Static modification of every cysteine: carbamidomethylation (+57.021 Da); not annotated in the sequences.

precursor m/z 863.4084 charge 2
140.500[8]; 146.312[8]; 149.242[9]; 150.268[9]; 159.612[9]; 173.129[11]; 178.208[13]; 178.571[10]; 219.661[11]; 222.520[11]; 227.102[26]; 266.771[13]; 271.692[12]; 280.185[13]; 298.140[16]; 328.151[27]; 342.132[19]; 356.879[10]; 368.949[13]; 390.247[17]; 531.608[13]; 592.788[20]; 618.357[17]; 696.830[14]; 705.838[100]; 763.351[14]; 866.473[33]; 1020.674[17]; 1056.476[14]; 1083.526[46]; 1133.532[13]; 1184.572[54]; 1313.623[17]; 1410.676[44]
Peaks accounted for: {"705.84": "y12++", "1184.57": "y10", "1083.53": "y9", "1410.68": "y12", "866.47": "y7", "328.15": "int. PET", "227.10": "int. PE", "592.79": "y10++", "342.13": "int. DPE", "618.36": "y5", "390.25": "y3", "1313.62": "y11", "298.14": "b3-H2O", "763.35": "y13++", "696.83": "y12-H2O++", "173.13": "a2"}
Candidates:
- VTDPETGCFTEVSRK, very high
Molecular formula: C72H116N20O27S
Monoisotopic mass: 1724.8039 Da
Error: -1.0 ppm
From protein: Two component regulator three Y domain protein (Fjoh_0602, A5FMD2)
Neutral mass: 1724.802 Da

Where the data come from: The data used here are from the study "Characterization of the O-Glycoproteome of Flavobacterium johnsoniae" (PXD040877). In terms of species, the sample is from Flavobacterium johnsoniae UW101. Conditions of this sample: strain: UW101; extract: SDS-PAGE gel bands, trypsin digest. The protease used was trypsin. Instrument used: Orbitrap Fusion Lumos.